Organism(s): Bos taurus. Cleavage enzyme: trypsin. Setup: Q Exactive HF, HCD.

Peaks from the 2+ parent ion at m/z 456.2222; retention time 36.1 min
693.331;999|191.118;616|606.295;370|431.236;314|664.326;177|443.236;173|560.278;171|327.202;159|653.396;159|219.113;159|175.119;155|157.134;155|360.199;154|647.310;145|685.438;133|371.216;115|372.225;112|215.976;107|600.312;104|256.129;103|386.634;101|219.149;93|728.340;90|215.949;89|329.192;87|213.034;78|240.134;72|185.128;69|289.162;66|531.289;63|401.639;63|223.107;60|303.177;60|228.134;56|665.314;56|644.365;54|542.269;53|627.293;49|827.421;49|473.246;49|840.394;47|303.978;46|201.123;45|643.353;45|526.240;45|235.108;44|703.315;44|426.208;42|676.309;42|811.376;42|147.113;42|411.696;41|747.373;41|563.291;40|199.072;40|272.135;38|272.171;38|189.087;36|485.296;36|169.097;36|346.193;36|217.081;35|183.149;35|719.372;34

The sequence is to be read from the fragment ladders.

Precursor m/z = 456.2222, charge = 2+, neutral mass = 910.430 Da.

Series: y; read from: C-terminus; start: water plus a proton (19.018):
y1 175.119: +156.101 = R
y2 272.171: +97.052 = P
y3 329.192: +57.021 = G
y4 443.236: +114.044 = N
y5 606.295: +163.059 = Y
y6 693.331: +87.036 = S
y7 840.394: +147.063 = F
From the last y ion to the intact peptide (MH+): 71.04 = A

The matched sequence, AFSYNGPR, has a theoretical mass of 910.430 Da.

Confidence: 0.99
Fragment ions:
175.119  y1
272.171  y2
329.192  y3
443.236  y4
606.295  y5
693.331  y6
840.394  y7
219.113  b2
426.208  y4-NH3
676.309  y6-NH3
411.696  y7-H2O(2+)
191.118  a2
235.108  internal FS